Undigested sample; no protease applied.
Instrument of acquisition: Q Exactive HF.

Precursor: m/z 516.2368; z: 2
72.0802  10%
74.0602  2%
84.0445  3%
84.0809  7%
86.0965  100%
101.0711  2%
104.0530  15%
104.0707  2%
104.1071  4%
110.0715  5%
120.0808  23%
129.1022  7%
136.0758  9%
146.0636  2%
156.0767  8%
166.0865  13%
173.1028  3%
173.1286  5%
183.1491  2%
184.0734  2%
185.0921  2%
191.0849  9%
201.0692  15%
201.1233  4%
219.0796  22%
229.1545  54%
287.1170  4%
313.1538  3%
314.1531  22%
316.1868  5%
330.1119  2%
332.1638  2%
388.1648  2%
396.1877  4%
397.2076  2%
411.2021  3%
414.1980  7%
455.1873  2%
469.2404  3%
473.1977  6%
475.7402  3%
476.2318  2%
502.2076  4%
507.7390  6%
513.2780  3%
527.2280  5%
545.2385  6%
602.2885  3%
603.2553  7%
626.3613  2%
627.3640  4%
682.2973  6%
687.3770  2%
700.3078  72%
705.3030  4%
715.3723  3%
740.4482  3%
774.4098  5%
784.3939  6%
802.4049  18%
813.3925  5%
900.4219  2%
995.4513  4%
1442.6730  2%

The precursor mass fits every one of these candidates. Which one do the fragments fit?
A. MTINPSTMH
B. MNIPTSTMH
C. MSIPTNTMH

C = MSIPTNTMH. Matched ions (b and y): 4 for A, 4 for B and 10 for C.

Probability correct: 0.99
Peak identities: 86.0965 [imm(L/I)]; 700.3078 [y_6]; 314.1531 [b_3-H2O]; 219.0796 [b_2]; 104.0530 [imm(M)]; 201.0692 [b_2-H2O]; 191.0849 [a_2]; 156.0767 [y_1]; 414.1980 [PTNT internal]; 603.2553 [y_5]; 545.2385 [PTNTM internal]; 682.2973 [y_6-H2O]; 173.1286 [SI-CO internal]; 110.0715 [imm(H)]; 813.3925 [y_7]; 502.2076 [y_4]; 201.1233 [SI internal]; 287.1170 [y_2]; 411.2021 [b_4-H2O]; 388.1648 [y_3]; 332.1638 [b_3]; 74.0602 [imm(T)]; 900.4219 [y_8]